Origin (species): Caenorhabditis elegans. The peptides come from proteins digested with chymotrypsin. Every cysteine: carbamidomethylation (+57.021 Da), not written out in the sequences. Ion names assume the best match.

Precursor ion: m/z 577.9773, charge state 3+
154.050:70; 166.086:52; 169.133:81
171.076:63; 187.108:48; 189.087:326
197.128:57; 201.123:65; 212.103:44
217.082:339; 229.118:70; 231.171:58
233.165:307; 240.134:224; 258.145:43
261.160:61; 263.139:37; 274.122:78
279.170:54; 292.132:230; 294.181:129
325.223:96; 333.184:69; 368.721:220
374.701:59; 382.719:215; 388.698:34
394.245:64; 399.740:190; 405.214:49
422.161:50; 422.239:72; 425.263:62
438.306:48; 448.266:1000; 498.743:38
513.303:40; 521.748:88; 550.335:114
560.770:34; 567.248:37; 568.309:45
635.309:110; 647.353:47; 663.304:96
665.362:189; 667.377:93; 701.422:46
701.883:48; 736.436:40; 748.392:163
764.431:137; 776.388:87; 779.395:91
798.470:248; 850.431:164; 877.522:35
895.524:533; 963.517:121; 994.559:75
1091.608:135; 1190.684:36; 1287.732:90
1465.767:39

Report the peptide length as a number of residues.
A total of 16 residues.

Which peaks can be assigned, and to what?
- 166.086: y1
- 189.087: a2
- 217.082: b2
- 294.181: y2
- 325.223: int(PVK)
- 405.214: y3-H2O
- 438.306: int(PVKI)
- 568.309: b11-H2O^2+
- 701.883: y13^2+
- 779.395: y7
- 850.431: y8
- 963.517: y9
- 1091.608: y10
- 1190.684: y11
- 1287.732: y12

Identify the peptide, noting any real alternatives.
SEIDPVKIAAEGVEKF
Confidence: confident

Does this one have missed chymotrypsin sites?
There are none.

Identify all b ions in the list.
b2.

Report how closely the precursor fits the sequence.
Theoretical m/z = 577.9770, thus error = +0.6 ppm.